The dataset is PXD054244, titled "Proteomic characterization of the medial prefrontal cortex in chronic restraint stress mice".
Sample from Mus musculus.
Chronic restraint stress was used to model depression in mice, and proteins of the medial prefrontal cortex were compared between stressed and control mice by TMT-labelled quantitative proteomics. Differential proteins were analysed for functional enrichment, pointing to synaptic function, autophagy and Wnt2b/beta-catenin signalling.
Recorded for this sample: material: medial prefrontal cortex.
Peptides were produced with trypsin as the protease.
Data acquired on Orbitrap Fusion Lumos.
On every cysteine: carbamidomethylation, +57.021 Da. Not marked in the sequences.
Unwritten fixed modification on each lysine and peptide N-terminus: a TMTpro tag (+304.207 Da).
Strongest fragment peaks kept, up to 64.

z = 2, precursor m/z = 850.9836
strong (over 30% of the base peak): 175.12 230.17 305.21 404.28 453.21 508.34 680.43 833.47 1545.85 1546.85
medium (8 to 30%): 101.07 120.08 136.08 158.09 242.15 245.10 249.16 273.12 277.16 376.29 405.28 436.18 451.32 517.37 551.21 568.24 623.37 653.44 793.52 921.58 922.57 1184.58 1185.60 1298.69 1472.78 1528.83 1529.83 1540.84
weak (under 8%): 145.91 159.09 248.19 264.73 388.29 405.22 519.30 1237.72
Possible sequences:
1. VLYLQVLDYDR (confidence 99%)
Precursor error: +3.3 ppm
Share of listed intensity explained: 43%
Bonds covered: 8 of 10
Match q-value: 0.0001
From protein: Synaptotagmin-7 (Syt7, Q9R0N7)
Protein's organism: Mus musculus
Precursor neutral mass: 1699.953 Da
Assignments: 101.07 -> imm(Q); 136.08 -> imm(Y); 158.09 -> y1-NH3; 175.12 -> y1; 273.12 -> y2-NH3; 305.21 -> whole tag; 376.29 -> a1; 404.28 -> b1; 405.22 -> int. YLQ; 436.18 -> y3-NH3; 453.21 -> y3; 517.37 -> b2; 551.21 -> y4-NH3; 568.24 -> y4; 680.43 -> b3; 793.52 -> b4; 921.58 -> b5